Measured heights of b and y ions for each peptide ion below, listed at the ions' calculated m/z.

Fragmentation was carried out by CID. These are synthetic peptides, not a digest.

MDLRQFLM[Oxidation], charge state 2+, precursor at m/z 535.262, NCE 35
166.053=27.00 [y1]
247.075=10.00 [b2]
279.137=25.00 [y2]
360.159=4.00 [b3]
396.197=1.00 [b6++]
412.228=4.00 [y6++]
426.206=9.00 [y3]
452.739=8.00 [b7++]
469.742=4.00 [y7++]
516.260=12.00 [b4]
554.264=5.00 [y4]
644.318=12.00 [b5]
710.365=14.00 [y5]
791.387=35.01 [b6]
823.449=18.01 [y6]
904.471=100.00 [b7]
938.476=10.00 [y7]

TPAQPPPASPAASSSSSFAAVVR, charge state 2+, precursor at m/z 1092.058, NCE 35
398.203=2.00 [b4]
796.407=2.00 [y17++]
844.934=4.00 [y18++]
847.431=2.00 [b9]
893.460=100.00 [y19++]
957.489=2.00 [y20++]
1336.686=8.00 [y14]
1423.718=2.00 [y15]
1591.807=2.00 [y17]
1688.860=4.00 [y18]
1785.913=10.00 [y19]

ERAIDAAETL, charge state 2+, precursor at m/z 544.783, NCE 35
233.150=23.23 [y2]
286.151=3.03 [b2]
328.672=1.01 [b6++]
357.188=3.03 [b3]
362.192=6.06 [y3]
364.190=2.02 [b7++]
428.712=8.08 [b8++]
433.229=4.04 [y4]
470.272=29.30 [b4]
479.235=60.60 [b9++]
480.261=100.00 [y9++]
504.266=6.06 [y5]
585.299=5.05 [b5]
619.293=4.04 [y6]
656.336=6.06 [b6]
727.373=14.14 [b7]
732.377=2.02 [y7]
803.415=1.01 [y8]
856.416=46.46 [b8]
957.464=8.08 [b9]
959.516=2.02 [y9]

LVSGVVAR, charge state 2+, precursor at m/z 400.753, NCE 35
175.119=3.00 [y1]
213.160=36.01 [b2]
246.156=2.00 [y2]
294.677=2.00 [y6++]
300.192=4.00 [b3]
345.224=7.00 [y3]
357.213=1.00 [b4]
444.293=2.00 [y4]
456.282=5.00 [b5]
501.314=5.00 [y5]
555.350=1.00 [b6]
588.346=100.00 [y6]
687.415=1.00 [y7]